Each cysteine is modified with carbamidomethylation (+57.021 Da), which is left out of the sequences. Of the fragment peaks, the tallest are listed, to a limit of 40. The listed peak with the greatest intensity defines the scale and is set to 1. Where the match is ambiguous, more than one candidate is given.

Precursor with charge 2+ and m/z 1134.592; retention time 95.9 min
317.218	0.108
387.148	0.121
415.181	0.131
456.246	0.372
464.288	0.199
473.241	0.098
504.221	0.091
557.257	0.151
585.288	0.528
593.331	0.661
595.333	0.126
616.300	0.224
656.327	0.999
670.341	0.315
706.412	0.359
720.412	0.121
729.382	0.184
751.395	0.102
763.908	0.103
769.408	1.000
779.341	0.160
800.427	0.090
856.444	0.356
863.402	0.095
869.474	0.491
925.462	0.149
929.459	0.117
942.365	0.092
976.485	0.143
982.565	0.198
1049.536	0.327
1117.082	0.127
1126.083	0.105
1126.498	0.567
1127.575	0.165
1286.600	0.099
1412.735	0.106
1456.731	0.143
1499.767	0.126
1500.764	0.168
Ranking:
#1 AVVGEEALSSDDLLYLEFLGK (confidence 99%)
PTMs: none | Monoisotopic mass: 2267.1573 Da | Matched intensity: 66% | Precursor neutral mass: 2267.169 Da | Stretches of unproven order: A1-V2, V3-E5, S10-L13, L19-K21
Assigned peaks:
317.218: y3
415.181: internal-VGEE
456.246: b5
464.288: y4
585.288: b6
593.331: y5
656.327: b7
706.412: y6
751.395: b8-18
769.408: b8
856.444: b9
869.474: y7
925.462: b10-18
982.565: y8
1049.536: y19^2+
1126.083: precursor-17^2+
1412.735: y12
1499.767: y13
1500.764: y13 iso1

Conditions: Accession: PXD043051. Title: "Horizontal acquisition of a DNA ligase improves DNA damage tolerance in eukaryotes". The sample material stems from Adineta vaga. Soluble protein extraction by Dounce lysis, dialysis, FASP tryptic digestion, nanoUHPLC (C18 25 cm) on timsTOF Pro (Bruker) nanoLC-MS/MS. Experimental condition: material: whole animal soluble protein extract. For digestion, trypsin was used. Which instrument? timsTOF Pro.